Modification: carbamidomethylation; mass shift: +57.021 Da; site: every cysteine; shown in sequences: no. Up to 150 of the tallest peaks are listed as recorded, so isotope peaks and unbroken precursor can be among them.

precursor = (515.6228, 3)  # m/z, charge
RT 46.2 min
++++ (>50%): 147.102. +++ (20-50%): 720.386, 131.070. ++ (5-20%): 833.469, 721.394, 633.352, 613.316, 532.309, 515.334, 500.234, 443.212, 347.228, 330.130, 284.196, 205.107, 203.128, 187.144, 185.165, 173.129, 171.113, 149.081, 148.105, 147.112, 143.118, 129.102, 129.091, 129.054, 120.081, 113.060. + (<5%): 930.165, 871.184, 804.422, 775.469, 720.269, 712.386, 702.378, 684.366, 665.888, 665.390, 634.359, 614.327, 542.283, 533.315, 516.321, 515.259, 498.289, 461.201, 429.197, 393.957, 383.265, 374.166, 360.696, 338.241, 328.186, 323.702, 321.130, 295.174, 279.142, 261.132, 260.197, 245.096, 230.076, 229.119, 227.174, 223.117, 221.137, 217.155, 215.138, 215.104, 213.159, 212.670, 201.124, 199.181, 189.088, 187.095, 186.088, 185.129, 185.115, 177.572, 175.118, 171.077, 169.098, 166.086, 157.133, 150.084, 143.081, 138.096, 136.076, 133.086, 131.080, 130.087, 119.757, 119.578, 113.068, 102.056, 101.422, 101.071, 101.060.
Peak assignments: y1 147.112, y2 260.197, y3 347.228, y5 532.309, y6 633.352, y7 720.386, y7(2+) 360.696, y8 833.469, b2 171.113, b3 284.196, b4 383.265, b5 498.289, b6 613.316, b7 712.386, y1-H2O 129.102, y1-NH3 130.087, y7-H2O 702.378, a2 143.118, int LVD 328.186, int VDD 330.130, int STGQ 374.166, int VDDV 429.197, int LVDD 443.212, imm(Q) 101.071, y5 iso1 533.315, y6 iso1 634.359, y7 iso1 721.394
Possible sequences:
1. VALVDDVISTGQSLK [99%]
Modified residues: none
Chemical formula: C67H117N17O24
Theoretical neutral mass: 1543.8457 Da
Precursor mass error: +0.5 ppm
Intensity explained: 31%
Backbone bonds with an ion: 12 of 14
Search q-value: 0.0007

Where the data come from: Enzymatic digestion was performed using trypsin. Spectra from Q Exactive HF, fragmentation method HCD.